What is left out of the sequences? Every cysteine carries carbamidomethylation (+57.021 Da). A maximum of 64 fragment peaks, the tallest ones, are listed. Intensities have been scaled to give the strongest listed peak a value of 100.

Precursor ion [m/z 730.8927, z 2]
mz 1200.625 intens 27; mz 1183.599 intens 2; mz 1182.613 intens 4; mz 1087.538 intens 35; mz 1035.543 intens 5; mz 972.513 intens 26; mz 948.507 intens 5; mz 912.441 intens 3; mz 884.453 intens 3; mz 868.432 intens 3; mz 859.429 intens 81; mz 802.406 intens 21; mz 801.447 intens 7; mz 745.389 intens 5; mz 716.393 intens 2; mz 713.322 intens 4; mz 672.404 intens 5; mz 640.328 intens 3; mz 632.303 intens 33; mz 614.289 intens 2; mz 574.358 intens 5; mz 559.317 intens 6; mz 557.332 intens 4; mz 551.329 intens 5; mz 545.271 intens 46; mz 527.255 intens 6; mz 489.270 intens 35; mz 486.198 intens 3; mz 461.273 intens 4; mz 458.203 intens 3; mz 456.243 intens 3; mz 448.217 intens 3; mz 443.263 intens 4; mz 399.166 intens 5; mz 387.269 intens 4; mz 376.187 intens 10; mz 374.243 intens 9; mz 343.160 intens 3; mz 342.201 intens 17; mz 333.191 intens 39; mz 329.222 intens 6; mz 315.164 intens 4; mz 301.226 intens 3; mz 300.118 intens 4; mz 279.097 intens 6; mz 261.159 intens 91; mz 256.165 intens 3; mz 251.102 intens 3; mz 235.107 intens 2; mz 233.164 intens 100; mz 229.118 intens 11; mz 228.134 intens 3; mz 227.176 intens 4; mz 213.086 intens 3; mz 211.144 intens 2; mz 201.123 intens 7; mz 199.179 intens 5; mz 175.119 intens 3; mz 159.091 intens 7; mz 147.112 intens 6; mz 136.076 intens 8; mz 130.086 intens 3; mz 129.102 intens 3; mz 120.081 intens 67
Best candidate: FLLDIGGISPDWK, 0.99
Mods: none
Formula: C70H105N15O19
Precursor error: -0.2 ppm
Cleavages seen: 11 of 12
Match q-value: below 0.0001
Protein: GMP synthase [glutamine-hydrolyzing] (AXG93_1200s1670, A0A176WLP6)
Residues: 202-214
Precursor neutral mass: 1459.771 Da
Residues the ladder does not order: F1-L2
What each peak is:
mz 1200.625 intens 27 (y11); mz 1183.599 intens 2 (y11-NH3); mz 1182.613 intens 4 (y11-H2O); mz 1087.538 intens 35 (y10); mz 1035.543 intens 5 (?); mz 972.513 intens 26 (y9); mz 948.507 intens 5 (?); mz 912.441 intens 3 (?); mz 884.453 intens 3 (?); mz 868.432 intens 3 (?); mz 859.429 intens 81 (y8); mz 802.406 intens 21 (y7); mz 801.447 intens 7 (?); mz 745.389 intens 5 (y6); mz 716.393 intens 2 (b7); mz 713.322 intens 4 (?); mz 672.404 intens 5 (?); mz 640.328 intens 3 (?); mz 632.303 intens 33 (y5); mz 614.289 intens 2 (y5-H2O); mz 574.358 intens 5 (?); mz 559.317 intens 6 (?); mz 557.332 intens 4 (?); mz 551.329 intens 5 (?); mz 545.271 intens 46 (y4); mz 527.255 intens 6 (y4-H2O); mz 489.270 intens 35 (b4); mz 486.198 intens 3 (internal-SPDW); mz 461.273 intens 4 (a4); mz 458.203 intens 3 (?); mz 456.243 intens 3 (?); mz 448.217 intens 3 (y3); mz 443.263 intens 4 (?); mz 399.166 intens 5 (internal-PDW); mz 387.269 intens 4 (?); mz 376.187 intens 10 (?); mz 374.243 intens 9 (b3); mz 343.160 intens 3 (internal-DIGG); mz 342.201 intens 17 (internal-LLD); mz 333.191 intens 39 (y2); mz 329.222 intens 6 (?); mz 315.164 intens 4 (internal-GGIS); mz 301.226 intens 3 (?); mz 300.118 intens 4 (internal-SPD); mz 279.097 intens 6 (?); mz 261.159 intens 91 (b2); mz 256.165 intens 3 (?); mz 251.102 intens 3 (?); mz 235.107 intens 2 (?); mz 233.164 intens 100 (a2); mz 229.118 intens 11 (internal-LD); mz 228.134 intens 3 (internal-IGG); mz 227.176 intens 4 (internal-LL); mz 213.086 intens 3 (internal-PD); mz 211.144 intens 2 (?); mz 201.123 intens 7 (internal-IS); mz 199.179 intens 5 (internal-LL-CO); mz 175.119 intens 3 (?); mz 159.091 intens 7 (W immonium); mz 147.112 intens 6 (y1); mz 136.076 intens 8 (?); mz 130.086 intens 3 (y1-NH3); mz 129.102 intens 3 (y1-H2O); mz 120.081 intens 67 (F immonium)
Probably mixed in: YDFSFEIGDLVR, charge 2, m/z 730.86; its peaks: 175.12 [y1]; 279.10 [b2]; 387.27 [y3]; 559.32 [y5]; 672.40 [y6]; 801.45 [y7]; 948.51 [y8]; 1035.54 [y9]

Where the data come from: Sampled organism(s): Marchantia polymorpha. Sample details: run type: fraction series; material: thallus with rhizoids; pooled conditions: Tak-1, Tak-2, Mpfer-1, Mpmri-1; extract: strong cation exchange fractionation; fraction: SCX fraction 8. Proteins were digested with trypsin. Spectra from Q Exactive Plus, fragmentation method HCD.